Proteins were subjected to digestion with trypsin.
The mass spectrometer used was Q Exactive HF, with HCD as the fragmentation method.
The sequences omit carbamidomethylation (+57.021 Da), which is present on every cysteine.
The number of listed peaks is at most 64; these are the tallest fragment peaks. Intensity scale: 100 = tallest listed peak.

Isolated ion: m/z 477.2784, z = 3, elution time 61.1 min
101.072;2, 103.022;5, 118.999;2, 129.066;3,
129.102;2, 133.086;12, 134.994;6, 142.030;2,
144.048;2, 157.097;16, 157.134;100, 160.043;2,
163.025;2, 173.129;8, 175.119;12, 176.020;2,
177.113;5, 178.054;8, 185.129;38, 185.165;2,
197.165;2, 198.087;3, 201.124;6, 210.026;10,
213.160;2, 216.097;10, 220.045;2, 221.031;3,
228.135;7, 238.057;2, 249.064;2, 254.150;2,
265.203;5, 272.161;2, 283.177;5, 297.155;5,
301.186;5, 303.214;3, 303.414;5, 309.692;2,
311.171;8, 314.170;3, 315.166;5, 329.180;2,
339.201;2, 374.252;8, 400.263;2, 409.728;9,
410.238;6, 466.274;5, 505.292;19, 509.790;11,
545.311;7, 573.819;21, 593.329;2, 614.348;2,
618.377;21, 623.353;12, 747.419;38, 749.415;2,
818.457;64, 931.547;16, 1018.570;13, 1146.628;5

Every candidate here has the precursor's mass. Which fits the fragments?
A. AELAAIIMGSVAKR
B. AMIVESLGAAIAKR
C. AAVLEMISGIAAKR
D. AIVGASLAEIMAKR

Selected: D, AIVGASLAEIMAKR. Matched ions (b and y): 4 for A, 4 for B, 3 for C and 18 for D.

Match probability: 0.99
Peak annotations:
101.072: int GA-CO
129.066: int GA
129.102: int VG-CO
157.097: int VG
157.134: a_2
173.129: int SL-CO
175.119: y_1
185.129: b_2
185.165: int IV-CO
198.087: int GAS-H2O
201.124: int SL
213.160: int IV
216.097: int GAS
228.135: int VGA
254.150: int ASL-H2O
272.161: int ASL
303.214: y_2
309.692: y_5++
314.170: int LAE
315.166: int VGAS
329.180: int GASL
374.252: y_3
409.728: y_7++
466.274: y_8++
505.292: y_4
509.790: y_9++
545.311: y_10++
573.819: y_11++
614.348: y_12-H2O++
618.377: y_5
623.353: y_12++
747.419: y_6
818.457: y_7
931.547: y_8
1018.570: y_9
1146.628: y_11